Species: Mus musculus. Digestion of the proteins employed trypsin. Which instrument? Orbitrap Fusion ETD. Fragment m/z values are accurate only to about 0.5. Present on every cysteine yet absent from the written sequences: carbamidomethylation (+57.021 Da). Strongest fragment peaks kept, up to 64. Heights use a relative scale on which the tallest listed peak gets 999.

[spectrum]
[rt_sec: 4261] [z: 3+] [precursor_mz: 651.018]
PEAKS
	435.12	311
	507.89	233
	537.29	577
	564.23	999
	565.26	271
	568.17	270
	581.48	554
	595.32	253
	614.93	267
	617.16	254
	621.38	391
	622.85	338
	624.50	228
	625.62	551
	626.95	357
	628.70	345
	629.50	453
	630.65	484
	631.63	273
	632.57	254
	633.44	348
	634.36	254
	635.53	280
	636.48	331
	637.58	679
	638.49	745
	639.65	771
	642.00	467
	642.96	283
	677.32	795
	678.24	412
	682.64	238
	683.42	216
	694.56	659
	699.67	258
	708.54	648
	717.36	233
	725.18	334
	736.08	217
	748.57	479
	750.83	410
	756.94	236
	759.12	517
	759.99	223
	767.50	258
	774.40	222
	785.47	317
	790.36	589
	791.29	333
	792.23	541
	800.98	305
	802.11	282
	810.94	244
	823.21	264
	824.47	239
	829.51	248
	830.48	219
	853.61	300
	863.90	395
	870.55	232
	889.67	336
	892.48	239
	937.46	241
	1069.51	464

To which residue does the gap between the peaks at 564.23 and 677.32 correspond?
The residue matching the gap of 113.09 is leucine or isoleucine (L/I), residue mass 113.08.

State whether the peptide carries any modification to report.
No, none.

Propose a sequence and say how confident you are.
VFVKNPESLFLLEEMR - 99%

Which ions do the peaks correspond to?
435.12 y3 | 564.23 y4 | 677.32 y5 | 790.36 y6 | 937.46 y7 | 682.64 y11 2+ | 507.89 b9 2+ | 581.48 b10 2+ | 694.56 b12 2+ | 759.12 b13 2+ | 565.26 y4 isotope | 678.24 y5 isotope | 791.29 y6 isotope

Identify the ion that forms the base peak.
The peak at m/z 564.23 is the ion y4, which here means the last 4 residues (EEMR), charge 1+.